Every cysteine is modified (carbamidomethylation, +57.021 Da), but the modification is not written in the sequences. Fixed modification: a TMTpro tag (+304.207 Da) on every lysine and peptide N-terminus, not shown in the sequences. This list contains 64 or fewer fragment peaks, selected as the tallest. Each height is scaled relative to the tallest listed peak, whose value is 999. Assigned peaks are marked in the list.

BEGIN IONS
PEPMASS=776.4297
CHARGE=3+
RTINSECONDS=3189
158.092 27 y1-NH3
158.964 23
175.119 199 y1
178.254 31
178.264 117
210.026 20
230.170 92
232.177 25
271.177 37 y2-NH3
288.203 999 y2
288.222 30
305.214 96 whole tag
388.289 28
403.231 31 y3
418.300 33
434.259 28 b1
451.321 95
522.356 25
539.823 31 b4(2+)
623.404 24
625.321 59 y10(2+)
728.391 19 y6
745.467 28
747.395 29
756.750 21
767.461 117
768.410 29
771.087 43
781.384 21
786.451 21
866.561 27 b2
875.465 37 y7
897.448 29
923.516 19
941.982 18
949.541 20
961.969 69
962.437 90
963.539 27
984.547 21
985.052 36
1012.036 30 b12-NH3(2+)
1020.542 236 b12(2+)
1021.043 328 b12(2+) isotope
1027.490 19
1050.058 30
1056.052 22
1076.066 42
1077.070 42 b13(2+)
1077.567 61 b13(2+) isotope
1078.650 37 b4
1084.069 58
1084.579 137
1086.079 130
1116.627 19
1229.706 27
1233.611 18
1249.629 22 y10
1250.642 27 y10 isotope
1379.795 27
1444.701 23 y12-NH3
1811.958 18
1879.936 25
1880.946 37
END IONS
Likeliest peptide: EKPDMSRFPVEDIR
Estimated confidence: firm
Alternatives: none
Formula: C90[13C]14H169N23[15N]4O30S | Calculated monoisotopic mass: 2326.2600 Da | Precursor mass error: +3.1 ppm | Explained intensity: 57% | Cleavages seen: 8 of 13 | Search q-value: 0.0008 | Protein's organism: Mus musculus | Precursor neutral mass: 2326.267 Da

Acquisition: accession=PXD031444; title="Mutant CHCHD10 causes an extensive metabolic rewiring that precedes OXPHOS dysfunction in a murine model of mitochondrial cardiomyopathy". The sample was taken from Mus musculus. Conditions of this sample: material: heart. Protease used: trypsin. Tandem mass spectra were obtained on Orbitrap Fusion Lumos by means of HCD fragmentation.